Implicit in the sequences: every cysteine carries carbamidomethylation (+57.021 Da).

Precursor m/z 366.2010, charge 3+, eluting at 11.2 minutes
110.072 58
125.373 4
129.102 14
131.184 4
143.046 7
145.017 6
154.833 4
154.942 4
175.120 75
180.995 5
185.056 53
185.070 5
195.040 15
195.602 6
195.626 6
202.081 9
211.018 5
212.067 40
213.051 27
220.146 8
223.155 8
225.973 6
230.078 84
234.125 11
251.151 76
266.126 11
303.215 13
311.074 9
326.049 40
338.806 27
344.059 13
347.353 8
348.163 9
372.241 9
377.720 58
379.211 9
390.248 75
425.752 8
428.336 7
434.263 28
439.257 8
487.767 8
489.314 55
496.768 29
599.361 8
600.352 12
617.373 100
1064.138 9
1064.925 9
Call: DNLHQVSKR [near certain, 99%]
Formula: C45H77N17O15 | Calculated monoisotopic mass: 1095.5785 Da | Precursor mass error: +2.4 ppm | Bonds covered: 7 of 8 | Protein match: mRNA turnover protein 4 homolog (MRTO4, Q9UKD2) | Residues: 87-95 | Order not fixed by the main ion series: D1-N2
Fragment ions:
110.072 → imm. H
175.120 → y1
195.626 → y3^2+
202.081 → a2
212.067 → b2-H2O
213.051 → b2-NH3
223.155 → internal LH-CO
230.078 → b2
251.151 → internal LH
266.126 → internal HQ
303.215 → y2
372.241 → y3-H2O
377.720 → y6^2+
379.211 → internal LHQ
390.248 → y3
425.752 → y7-NH3^2+
434.263 → y7^2+
489.314 → y4
599.361 → y5-H2O
600.352 → y5-NH3
617.373 → y5

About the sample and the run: Sampled organism(s): Homo sapiens. Proteins were cut into peptides with trypsin. Fragment ions were generated by HCD.